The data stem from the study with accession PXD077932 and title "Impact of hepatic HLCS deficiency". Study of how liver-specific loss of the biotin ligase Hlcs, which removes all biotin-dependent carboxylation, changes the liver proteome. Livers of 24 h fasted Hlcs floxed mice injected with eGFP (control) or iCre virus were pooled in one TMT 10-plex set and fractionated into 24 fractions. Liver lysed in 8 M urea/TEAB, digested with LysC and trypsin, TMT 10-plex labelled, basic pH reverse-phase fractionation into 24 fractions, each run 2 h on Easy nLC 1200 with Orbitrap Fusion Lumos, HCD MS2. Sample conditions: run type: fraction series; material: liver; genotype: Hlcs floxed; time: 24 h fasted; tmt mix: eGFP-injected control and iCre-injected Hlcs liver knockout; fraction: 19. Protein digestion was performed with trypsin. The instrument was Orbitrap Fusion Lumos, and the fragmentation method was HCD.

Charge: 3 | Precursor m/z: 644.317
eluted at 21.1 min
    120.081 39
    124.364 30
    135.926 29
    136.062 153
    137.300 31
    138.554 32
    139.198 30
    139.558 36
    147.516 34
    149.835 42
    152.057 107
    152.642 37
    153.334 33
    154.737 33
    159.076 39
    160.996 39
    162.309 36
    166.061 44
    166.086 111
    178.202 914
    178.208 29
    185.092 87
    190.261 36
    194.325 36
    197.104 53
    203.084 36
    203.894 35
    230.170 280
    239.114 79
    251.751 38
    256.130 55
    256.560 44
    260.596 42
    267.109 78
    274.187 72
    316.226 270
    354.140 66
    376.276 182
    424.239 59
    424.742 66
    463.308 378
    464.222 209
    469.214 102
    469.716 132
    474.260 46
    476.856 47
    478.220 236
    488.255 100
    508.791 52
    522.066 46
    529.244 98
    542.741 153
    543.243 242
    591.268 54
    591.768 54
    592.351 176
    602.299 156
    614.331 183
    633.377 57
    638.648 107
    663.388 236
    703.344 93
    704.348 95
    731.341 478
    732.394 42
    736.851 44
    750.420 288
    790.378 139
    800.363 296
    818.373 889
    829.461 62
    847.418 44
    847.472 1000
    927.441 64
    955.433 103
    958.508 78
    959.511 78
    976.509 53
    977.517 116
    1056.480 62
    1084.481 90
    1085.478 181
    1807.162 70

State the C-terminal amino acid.
K, lysine.

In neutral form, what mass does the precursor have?
The value is 1929.929 Da, the product of (m/z − 1.00728) and 3.

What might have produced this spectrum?
(tmt)-EENESHEPSAESK(tmt), probability 99%

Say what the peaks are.
159.08 internal SA, 185.09 internal PS, 230.17 tag ion, 239.11 internal HE-CO, 256.13 internal PSA, 267.11 internal HE, 354.14 internal ESH, 376.28 y1, 424.24 y6++, 463.31 y2, 469.21 b6-H2O++, 478.22 b6++, 488.26 b2, 542.74 b7++, 591.27 b8++, 591.77 b8++ M+1, 592.35 y3, 602.30 b3, 638.65 p-NH3+++, 663.39 y4, 703.34 a4, 731.34 b4, 750.42 y5, 790.38 a5, 800.36 b5-H2O, 818.37 b5, 829.46 y6-H2O, 847.47 y6, 927.44 a6, 955.43 b6, 958.51 y7-H2O, 959.51 y7-H2O M+1, 976.51 y7, 1056.48 a7, 1084.48 b7

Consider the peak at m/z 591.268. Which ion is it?
m/z 591.268, ion b8++, the first 8 residues (EENESHEP), charge 2+.

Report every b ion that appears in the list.
b2, b3, b4, b5, b6, b7 and b8.

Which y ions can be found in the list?
y1, y2, y3, y4, y5, y6 and y7.